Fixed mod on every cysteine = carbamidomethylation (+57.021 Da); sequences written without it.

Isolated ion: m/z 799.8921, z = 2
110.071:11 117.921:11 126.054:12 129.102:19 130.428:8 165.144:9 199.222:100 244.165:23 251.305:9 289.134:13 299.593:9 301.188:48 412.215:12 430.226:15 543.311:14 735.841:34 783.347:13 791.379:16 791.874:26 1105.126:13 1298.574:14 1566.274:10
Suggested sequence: KCQQTHCIIEGPK
Posterior probability: 0.99
Alternatives: none found
Chemical formula: C66H111N21O21S2
Error: -0.5 ppm
Share of listed intensity explained: 59%
Backbone bonds with an ion: 7 of 12
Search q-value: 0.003
Observed mass: 1597.770 Da
Fragment annotation: 110.071 imm H | 129.102 y1-H2O | 244.165 y2 | 289.134 b2 | 301.188 y3 | 412.215 y4-H2O | 430.226 y4 | 543.311 y5 | 735.841 y12++ | 783.347 b6 | 791.379 precursor-NH3++ | 791.874 precursor-NH3++ iso1 | 1298.574 b10

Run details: Species: Mus musculus. The study asks whether transglutaminase 3 (TGM3) cross-links the MUC2 mucin and stabilizes the colonic mucus layer. Colonic mucus from wild-type and Tgm3 knockout mice was separated by composite agarose-PAGE, and MUC2 bands were excised and analysed by LC-MS/MS to characterise the mucin. Sample details: strain: C57BL/6N; material: colonic mucus, MUC2 gel band; genotype: wild type. Digestion protease: trypsin. Acquisition was done on Q Exactive HF.